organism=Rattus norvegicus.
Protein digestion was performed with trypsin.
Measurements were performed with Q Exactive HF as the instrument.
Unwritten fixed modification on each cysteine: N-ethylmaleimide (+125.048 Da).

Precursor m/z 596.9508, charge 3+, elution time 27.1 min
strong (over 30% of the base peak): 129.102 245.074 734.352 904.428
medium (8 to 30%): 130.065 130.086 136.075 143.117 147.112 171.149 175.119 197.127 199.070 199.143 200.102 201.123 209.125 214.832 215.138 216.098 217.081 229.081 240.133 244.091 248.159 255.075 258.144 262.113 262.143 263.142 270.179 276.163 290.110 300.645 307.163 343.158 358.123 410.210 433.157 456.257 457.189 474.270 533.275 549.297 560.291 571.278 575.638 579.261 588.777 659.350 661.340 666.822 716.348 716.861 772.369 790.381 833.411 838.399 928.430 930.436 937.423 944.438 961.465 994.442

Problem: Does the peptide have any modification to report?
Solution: Affirmative: acetylation on the N-terminus.

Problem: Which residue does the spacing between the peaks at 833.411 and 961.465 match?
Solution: The interval measures 128.054 and matches glutamine (Q), residue mass 128.059.

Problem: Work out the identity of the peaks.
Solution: 147.112 y_1, 248.159 y_2, 456.257 y_4, 571.278 y_5, 734.352 y_6, 833.411 y_7, 961.465 y_8, 666.822 y_11++, 838.399 y_14++, 229.081 b_2, 358.123 b_3, 457.189 b_4, 129.102 y_1-H2O, 130.086 y_1-NH3, 716.348 y_6-H2O, 944.438 y_8-NH3, 772.369 y_13-NH3++, 343.158 int. EVN, 136.075 Y immonium

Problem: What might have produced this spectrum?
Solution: (ac)-ADEVNEKQVYDAHTK (confidence 99%)

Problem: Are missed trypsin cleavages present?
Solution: Number missed: 1, directly after K7.

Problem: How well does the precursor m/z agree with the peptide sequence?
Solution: Compared with the calculated m/z (596.9515), the error amounts to -1.1 ppm.

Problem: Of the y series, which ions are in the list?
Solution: y1, y2, y4, y5, y6, y7, y8, y11 and y14.